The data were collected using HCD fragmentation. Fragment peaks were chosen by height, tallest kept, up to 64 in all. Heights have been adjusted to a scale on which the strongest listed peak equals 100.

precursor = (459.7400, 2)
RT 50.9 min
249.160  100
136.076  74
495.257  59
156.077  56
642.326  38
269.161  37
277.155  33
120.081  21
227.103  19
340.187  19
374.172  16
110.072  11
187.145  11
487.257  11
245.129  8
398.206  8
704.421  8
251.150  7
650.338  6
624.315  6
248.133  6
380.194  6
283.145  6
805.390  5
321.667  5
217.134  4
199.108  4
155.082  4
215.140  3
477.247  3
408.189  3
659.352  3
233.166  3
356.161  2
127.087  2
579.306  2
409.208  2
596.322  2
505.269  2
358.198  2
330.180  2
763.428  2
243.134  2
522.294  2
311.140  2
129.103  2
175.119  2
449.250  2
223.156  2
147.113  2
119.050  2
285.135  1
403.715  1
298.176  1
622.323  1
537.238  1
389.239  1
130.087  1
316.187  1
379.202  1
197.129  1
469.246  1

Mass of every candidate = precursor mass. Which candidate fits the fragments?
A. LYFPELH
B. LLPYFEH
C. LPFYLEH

A (LYFPELH).

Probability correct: 99%
Ion assignments: 110.072 = H immonium | 120.081 = F immonium | 136.076 = Y immonium | 156.077 = y1 | 199.108 = internal PE-CO | 215.140 = internal EL-CO | 217.134 = internal FP-CO | 227.103 = internal PE | 243.134 = internal EL | 245.129 = internal FP | 248.133 = y4 2+ | 249.160 = a2 | 251.150 = y2-H2O | 269.161 = y2 | 277.155 = b2 | 283.145 = internal YF-CO | 311.140 = internal YF | 321.667 = y5 2+ | 340.187 = internal PEL | 356.161 = internal FPE-H2O | 374.172 = internal FPE | 380.194 = y3-H2O | 398.206 = y3 | 477.247 = y4-H2O | 487.257 = internal FPEL | 495.257 = y4 | 537.238 = internal YFPE | 624.315 = y5-H2O | 642.326 = y5 | 805.390 = y6